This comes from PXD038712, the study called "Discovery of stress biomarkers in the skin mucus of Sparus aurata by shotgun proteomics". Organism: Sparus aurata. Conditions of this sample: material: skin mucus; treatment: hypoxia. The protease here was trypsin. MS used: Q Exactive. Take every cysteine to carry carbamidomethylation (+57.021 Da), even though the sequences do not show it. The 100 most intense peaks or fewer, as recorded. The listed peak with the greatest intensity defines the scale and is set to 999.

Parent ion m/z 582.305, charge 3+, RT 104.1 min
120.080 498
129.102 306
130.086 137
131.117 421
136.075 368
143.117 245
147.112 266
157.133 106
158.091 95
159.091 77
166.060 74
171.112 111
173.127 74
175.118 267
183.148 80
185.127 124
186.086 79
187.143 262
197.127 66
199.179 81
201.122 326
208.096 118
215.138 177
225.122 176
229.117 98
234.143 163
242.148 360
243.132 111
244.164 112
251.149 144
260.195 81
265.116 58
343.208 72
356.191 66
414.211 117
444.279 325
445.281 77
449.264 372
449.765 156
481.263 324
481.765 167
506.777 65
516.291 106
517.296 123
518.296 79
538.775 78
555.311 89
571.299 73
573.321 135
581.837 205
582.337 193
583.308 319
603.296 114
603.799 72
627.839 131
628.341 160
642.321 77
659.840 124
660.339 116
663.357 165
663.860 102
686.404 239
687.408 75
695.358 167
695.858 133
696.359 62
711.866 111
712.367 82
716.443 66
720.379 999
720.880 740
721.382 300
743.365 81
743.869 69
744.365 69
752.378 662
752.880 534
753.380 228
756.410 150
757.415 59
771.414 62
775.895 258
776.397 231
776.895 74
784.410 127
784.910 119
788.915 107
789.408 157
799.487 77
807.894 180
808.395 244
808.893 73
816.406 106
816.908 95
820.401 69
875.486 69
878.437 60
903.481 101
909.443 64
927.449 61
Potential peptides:
#1 LQNALEDLREIQM(+15.99)R - 99%
Modifications: oxidation on M13 | Bonds covered: 8 of 13 | Protein: B30.2/SPRY domain-containing protein (LOC115570627, A0A671Y2X0) | Taxon: Sparus aurata
Peak assignments: 158.09 [y1-NH3] | 175.12 [y1] | 225.12 [b2-NH3] | 242.15 [b2] | 356.19 [b3] | 449.26 [y7-CH4SO(2+)] | 449.77 [y7-CH4SO(2+) M+1] | 481.26 [y7(2+)] | 481.77 [y7(2+) M+1] | 506.78 [y8-CH4SO(2+)] | 538.78 [y8(2+)] | 571.30 [y9-CH4SO(2+)] | 603.30 [y9(2+)] | 603.80 [y9(2+) M+1] | 627.84 [y10-CH4SO(2+)] | 628.34 [y5-CH4SO] | 659.84 [y10(2+)] | 660.34 [y10(2+) M+1] | 663.36 [y11-CH4SO(2+)] | 663.86 [y11-CH4SO(2+) M+1] | 695.36 [y11(2+)] | 695.86 [y11(2+) M+1] | 696.36 [y11(2+) M+2] | 720.38 [y12-CH4SO(2+)] | 720.88 [y12-CH4SO(2+) M+1] | 721.38 [y12-CH4SO(2+) M+2] | 743.37 [y12-H2O(2+)] | 743.87 [y12-H2O(2+) M+1] | 744.37 [y12-H2O(2+) M+2] | 752.38 [y12(2+)] | 752.88 [y12(2+) M+1] | 753.38 [y12(2+) M+2] | 784.41 [y13-CH4SO(2+)] | 784.91 [y13-CH4SO(2+) M+1] | 807.89 [y13-NH3(2+)] | 808.40 [y13-NH3(2+) M+1] | 808.89 [y13-NH3(2+) M+2] | 816.41 [y13(2+)] | 816.91 [y13(2+) M+1]